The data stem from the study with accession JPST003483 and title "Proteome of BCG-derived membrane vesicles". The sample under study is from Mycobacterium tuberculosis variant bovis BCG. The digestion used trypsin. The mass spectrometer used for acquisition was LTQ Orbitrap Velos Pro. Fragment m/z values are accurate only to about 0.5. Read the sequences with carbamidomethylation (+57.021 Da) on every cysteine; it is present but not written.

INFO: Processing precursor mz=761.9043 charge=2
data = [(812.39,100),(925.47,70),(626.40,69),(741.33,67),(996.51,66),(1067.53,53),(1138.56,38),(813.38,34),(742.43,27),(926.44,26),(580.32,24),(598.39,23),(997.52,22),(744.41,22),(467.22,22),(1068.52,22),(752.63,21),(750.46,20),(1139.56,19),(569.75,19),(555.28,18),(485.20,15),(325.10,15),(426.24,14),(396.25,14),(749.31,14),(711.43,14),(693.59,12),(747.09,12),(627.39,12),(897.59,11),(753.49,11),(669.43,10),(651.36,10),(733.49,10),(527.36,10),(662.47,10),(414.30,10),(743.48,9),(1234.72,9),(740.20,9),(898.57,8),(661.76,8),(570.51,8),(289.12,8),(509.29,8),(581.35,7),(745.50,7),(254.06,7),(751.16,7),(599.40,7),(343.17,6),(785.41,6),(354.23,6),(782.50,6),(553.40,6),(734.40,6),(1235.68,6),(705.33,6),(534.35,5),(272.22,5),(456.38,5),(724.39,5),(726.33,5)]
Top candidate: LSAIAAALADAEHNR
Certainty: 0.99
Modified residues: none | Mass error: +2.7 ppm | Matched intensity: 73% | Cleavages seen: 12 of 14 | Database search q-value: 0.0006 | Precursor neutral mass: 1521.794 Da
Labelled peaks:
ion	m/z
b3-H2O	254.06
b3	272.22
y2	289.12
y3	426.24
b5	456.38
b6-H2O	509.29
b6	527.36
y10 2+	534.35
y4	555.28
y11 2+	569.75
b7-H2O	580.32
b7	598.39
b7 13C	599.40
y5	626.40
y5 13C	627.39
y14 2+	705.33
b8	711.43
y6-NH3	724.39
y6	741.33
y6 13C	742.43
b9	782.50
y7	812.39
y7 13C	813.38
b10	897.59
b10 13C	898.57
y8	925.47
y8 13C	926.44
y9	996.51
y9 13C	997.52
y10	1067.53
y10 13C	1068.52
y11	1138.56
y11 13C	1139.56
b13	1234.72
b13 13C	1235.68